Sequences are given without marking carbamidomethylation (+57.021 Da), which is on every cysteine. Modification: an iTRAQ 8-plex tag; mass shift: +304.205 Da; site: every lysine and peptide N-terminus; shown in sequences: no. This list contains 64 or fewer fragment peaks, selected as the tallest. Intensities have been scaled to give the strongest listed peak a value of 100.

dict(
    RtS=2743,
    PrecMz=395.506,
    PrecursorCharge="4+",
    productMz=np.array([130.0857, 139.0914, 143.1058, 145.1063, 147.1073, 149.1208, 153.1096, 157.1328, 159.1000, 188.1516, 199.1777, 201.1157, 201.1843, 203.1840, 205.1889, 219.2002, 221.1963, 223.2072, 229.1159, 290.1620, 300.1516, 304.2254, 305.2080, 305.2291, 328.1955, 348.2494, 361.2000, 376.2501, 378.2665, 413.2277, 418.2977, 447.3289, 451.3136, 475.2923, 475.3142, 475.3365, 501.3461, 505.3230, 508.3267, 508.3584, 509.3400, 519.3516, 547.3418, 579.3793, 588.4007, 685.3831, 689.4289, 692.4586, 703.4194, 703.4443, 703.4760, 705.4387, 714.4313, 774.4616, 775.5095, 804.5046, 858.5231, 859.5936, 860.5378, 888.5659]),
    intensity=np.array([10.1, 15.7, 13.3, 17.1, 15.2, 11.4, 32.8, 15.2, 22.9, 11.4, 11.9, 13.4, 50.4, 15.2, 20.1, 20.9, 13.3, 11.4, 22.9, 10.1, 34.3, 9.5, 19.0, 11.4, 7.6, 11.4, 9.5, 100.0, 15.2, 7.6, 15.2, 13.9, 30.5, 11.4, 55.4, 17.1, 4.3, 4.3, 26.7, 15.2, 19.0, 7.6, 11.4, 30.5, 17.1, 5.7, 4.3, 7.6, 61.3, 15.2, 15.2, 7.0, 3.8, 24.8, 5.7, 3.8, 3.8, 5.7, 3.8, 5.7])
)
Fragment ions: 300.1516: int LDA, 348.2494: a1, 376.2501: b1, 447.3289: a2, 451.3136: y1, 475.3142: b2, 579.3793: y3, 588.4007: b3, 692.4586: y4, 703.4194: b4, 774.4616: b5
Top candidate: AVLDALLAGK (firm)
Formula: C58[13C]14H127N17[15N]2O19
Share of listed intensity explained: 37%
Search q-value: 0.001
Protein match: Microtubule associated protein 1S (MAP1S, A0ABI8ASN9)
Protein positions: 996-1005
Taxon: Felis catus
Measured neutral mass: 1577.995 Da
Order taken from the database: A8-G9

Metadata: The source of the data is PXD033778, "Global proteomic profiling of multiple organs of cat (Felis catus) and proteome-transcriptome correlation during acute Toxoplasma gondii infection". The sample is from Felis catus. Recorded for this sample: time: 7 days post-infection. The digestion used trypsin. Measured on TripleTOF 5600.